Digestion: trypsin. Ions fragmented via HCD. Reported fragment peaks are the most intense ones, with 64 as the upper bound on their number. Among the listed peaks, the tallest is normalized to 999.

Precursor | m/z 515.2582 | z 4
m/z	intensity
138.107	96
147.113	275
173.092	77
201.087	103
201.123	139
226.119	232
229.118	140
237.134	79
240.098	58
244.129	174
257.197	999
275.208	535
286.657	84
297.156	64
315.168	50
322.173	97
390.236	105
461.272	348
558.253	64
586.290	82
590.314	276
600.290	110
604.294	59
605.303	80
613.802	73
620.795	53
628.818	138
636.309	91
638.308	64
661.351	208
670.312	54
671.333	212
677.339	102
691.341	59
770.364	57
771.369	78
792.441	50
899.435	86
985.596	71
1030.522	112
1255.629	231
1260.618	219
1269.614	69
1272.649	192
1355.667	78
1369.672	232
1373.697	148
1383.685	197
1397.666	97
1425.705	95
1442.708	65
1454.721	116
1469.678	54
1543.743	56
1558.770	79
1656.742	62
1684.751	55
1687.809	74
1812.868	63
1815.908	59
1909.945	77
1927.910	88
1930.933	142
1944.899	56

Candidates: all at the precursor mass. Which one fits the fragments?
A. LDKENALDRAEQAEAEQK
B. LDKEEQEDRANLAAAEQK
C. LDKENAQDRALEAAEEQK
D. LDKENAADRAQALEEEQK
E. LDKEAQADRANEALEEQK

Choice A (LDKENALDRAEQAEAEQK).

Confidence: firm
Assignments: y1 (147.113), y12-H2O (1369.672), b11 (1255.629), b6 (671.333), b12 (1383.685), b2 (229.118), a2 (201.123), b13 (1454.721), b5 (600.290), y17-NH3 (1927.910), b8 (899.435), y5-H2O (586.290), y16-NH3 (1812.868), y5 (604.294), y17 (1944.899), y15-NH3 (1684.751)